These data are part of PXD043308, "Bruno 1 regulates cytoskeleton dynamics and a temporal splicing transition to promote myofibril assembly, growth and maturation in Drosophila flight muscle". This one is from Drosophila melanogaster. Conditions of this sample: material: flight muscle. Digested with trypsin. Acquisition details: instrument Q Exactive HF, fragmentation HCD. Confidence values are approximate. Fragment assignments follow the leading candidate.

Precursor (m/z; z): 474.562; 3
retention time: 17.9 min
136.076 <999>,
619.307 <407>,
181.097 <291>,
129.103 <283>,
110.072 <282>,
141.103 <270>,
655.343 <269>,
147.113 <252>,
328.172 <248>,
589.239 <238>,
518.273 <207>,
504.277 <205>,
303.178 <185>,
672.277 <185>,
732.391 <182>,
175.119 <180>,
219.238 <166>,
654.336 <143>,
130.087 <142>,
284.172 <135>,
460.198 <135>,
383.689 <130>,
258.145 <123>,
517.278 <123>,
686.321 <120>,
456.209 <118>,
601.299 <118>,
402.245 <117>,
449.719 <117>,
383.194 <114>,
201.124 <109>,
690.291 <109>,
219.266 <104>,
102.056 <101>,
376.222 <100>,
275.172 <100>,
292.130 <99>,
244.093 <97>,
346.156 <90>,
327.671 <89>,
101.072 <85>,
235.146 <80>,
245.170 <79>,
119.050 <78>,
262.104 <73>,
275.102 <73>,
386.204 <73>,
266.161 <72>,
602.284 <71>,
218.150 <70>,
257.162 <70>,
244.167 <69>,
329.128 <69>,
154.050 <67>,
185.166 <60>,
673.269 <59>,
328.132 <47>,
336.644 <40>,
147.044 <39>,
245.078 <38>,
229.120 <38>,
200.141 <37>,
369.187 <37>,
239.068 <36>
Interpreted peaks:
  147.11 y1+
  275.17 y2+
  504.28 y4+
  619.31 y5+
  732.39 y6+
  346.16 b2+
  460.20 b3+
  589.24 b4+
  690.29 b5+
  129.10 y1-H2O+
  130.09 y1-NH3+
  257.16 y2-H2O+
  258.15 y2-NH3+
  386.20 y3-NH3+
  601.30 y5-H2O+
  602.28 y5-NH3+
  329.13 b2-NH3+
  672.28 b5-H2O+
  673.27 b5-NH3+
  336.64 b5-H2O++
  101.07 immonium Q
  102.06 immonium E
Possible sequences:
  K(cam)C(cam)NETLDTQQK 60%
  (cam)-KC(cam)NETLDTQQK 25%
The fragments leave the site open.